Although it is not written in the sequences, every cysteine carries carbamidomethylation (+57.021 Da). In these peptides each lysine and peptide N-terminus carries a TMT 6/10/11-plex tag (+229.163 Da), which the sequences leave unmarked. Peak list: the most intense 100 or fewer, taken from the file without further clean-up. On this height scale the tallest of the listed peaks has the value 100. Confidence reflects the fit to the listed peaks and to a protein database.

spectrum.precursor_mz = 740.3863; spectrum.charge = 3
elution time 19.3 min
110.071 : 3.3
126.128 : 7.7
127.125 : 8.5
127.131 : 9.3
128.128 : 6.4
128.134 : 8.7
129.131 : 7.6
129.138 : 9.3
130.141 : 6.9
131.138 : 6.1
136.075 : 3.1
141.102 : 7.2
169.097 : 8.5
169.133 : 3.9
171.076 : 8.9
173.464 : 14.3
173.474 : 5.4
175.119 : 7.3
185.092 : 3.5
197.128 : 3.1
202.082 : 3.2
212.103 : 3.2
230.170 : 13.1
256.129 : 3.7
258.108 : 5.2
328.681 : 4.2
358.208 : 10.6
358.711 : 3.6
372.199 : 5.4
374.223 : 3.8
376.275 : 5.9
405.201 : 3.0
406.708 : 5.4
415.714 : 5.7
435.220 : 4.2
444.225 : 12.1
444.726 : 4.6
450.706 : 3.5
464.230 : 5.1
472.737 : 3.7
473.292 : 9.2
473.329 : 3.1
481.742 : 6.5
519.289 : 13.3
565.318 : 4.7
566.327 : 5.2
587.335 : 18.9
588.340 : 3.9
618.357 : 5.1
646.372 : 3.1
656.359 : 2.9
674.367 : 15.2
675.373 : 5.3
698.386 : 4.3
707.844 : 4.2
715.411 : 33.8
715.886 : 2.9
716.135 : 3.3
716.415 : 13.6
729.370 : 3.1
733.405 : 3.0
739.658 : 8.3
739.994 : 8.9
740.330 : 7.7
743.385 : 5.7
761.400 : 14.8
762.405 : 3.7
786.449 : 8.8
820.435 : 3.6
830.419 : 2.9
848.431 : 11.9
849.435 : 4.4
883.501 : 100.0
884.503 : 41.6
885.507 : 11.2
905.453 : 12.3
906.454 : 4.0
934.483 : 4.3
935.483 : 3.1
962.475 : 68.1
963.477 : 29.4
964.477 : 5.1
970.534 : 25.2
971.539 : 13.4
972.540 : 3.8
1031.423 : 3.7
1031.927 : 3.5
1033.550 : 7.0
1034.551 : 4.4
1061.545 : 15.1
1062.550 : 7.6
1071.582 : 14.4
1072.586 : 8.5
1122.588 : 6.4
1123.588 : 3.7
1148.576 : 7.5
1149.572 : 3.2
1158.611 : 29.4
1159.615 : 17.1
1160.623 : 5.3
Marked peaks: reporter ion (126.128) | reporter ion (127.125) | reporter ion (127.131) | reporter ion (128.128) | reporter ion (128.134) | reporter ion (129.131) | reporter ion (129.138) | reporter ion (130.141) | reporter ion (131.138) | internal PA-CO (141.102) | internal PA (169.097) | internal PV-CO (169.133) | y1 (175.119) | internal SP (185.092) | internal PV (197.128) | internal NS (202.082) | intact tag (230.170) | internal SPA (256.129) | y7++ (358.208) | y7++ isotope (358.711) | b2 (374.223) | b3 (473.292) | y5 (519.289) | b4 (587.335) | b4 isotope (588.340) | y6 (618.357) | a5 (646.372) | b5-H2O (656.359) | b5 (674.367) | b5 isotope (675.373) | y7-NH3 (698.386) | y7 (715.411) | y7 isotope (716.415) | a6 (733.405) | b6-H2O (743.385) | b6 (761.400) | b6 isotope (762.405) | y8 (786.449) | a7 (820.435) | b7-H2O (830.419) | b7 (848.431) | b7 isotope (849.435) | y9 (883.501) | y9 isotope (884.503) | y9 2nd isotope (885.507) | b8 (905.453) | b8 isotope (906.454) | a9 (934.483) | a9 isotope (935.483) | b9 (962.475) | b9 isotope (963.477) | b9 2nd isotope (964.477) | y10 (970.534) | y10 isotope (971.539) | y10 2nd isotope (972.540) | a10 (1033.550) | a10 isotope (1034.551) | b10 (1061.545) | b10 isotope (1062.550) | y11 (1071.582) | y11 isotope (1072.586) | b11 (1148.576) | b11 isotope (1149.572) | y12 (1158.611) | y12 isotope (1159.615) | y12 2nd isotope (1160.623)
Best hit: GSVNSSSGGVSTSPAPVGSLSR
Certainty: high
Formula: C88[13C]4H156N27[15N]O35
Neutral mass: 2218.137 Da
Stretches of unproven order: G1-S2, G18-S21

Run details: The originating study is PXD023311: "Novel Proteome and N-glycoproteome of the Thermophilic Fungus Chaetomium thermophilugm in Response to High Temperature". Species of origin: Thermochaetoides thermophila. Peptides were produced with trypsin as the protease. For these measurements the instrument was Q Exactive Plus and fragmentation was done by HCD.